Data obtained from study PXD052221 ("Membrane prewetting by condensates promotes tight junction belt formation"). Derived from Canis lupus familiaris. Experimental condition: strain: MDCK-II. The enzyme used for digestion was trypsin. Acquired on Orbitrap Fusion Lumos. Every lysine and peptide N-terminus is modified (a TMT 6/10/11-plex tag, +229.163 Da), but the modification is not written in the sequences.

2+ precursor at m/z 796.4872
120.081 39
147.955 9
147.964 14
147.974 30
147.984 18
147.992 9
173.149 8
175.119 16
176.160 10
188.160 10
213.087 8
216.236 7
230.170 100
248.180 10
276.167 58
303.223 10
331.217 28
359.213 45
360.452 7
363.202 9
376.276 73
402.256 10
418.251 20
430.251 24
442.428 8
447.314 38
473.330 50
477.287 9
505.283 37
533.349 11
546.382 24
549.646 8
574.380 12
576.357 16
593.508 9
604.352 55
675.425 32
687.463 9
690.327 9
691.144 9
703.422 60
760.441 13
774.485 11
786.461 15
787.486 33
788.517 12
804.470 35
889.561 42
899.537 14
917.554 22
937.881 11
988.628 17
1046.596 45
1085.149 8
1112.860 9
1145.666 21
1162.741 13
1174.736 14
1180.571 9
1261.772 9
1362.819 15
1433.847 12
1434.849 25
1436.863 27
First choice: TSSVVTLEVAK - very strong
Precursor mass error: +0.0 ppm
Matched intensity: 56%
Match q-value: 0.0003
Observed mass: 1590.960 Da
Peak assignments: 230.170 -> intact tag, 303.223 -> a1, 331.217 -> b1, 376.276 -> y1, 418.251 -> b2, 447.314 -> y2, 477.287 -> a3, 505.283 -> b3, 546.382 -> y3, 576.357 -> a4, 604.352 -> b4, 675.425 -> y4, 703.422 -> b5, 786.461 -> b6-18, 787.486 -> precursor-18(2+), 788.517 -> y5, 804.470 -> b6, 889.561 -> y6, 899.537 -> b7-18, 917.554 -> b7, 988.628 -> y7, 1046.596 -> b8, 1145.666 -> b9, 1174.736 -> y9, 1261.772 -> y10